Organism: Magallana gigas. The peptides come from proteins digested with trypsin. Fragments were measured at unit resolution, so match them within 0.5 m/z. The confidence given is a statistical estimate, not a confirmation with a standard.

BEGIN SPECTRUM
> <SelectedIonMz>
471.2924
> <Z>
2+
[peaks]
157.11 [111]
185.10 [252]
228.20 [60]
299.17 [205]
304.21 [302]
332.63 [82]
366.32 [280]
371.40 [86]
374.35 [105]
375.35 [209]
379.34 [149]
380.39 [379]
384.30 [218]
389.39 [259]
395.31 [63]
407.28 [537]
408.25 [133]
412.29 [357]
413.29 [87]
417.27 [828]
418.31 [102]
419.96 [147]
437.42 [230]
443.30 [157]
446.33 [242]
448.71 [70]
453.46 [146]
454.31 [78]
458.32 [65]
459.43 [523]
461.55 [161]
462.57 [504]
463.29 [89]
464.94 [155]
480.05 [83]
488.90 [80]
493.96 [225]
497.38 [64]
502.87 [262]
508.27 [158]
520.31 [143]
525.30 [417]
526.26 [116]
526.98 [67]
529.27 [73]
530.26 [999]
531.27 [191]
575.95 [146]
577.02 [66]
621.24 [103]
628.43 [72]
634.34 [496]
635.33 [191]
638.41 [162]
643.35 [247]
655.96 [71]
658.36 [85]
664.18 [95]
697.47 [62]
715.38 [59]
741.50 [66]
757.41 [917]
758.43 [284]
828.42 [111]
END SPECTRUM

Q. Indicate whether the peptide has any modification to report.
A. None.

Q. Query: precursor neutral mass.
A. First m/z − 1.00728, then × 2: 940.570 Da.

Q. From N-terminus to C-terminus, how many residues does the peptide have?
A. It has 8 residues.

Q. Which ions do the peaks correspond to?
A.
157.11  a2 or y1-H2O
185.10  b2
299.17  b3
304.21  y2
379.34  y6++
395.31  b4-NH3
412.29  b4
413.29  b4 isotope
417.27  y3
418.31  y3 isotope
462.57  prec-H2O++
497.38  a5
508.27  b5-NH3
525.30  b5
526.26  b5 isotope
530.26  y4
531.27  y4 isotope
638.41  b6
643.35  y5
757.41  y6
758.43  y6 isotope
828.42  y7

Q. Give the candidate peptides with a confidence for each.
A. LANLLLER, 0.99

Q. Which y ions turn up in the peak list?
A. y2, y3, y4, y5, y6 and y7.

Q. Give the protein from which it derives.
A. Delta-1-pyrroline-5-carboxylate synthase (A0A8W8IKS0), residues 395 to 402; it is shared, with other genes numbering 4.

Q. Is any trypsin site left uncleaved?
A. None were missed.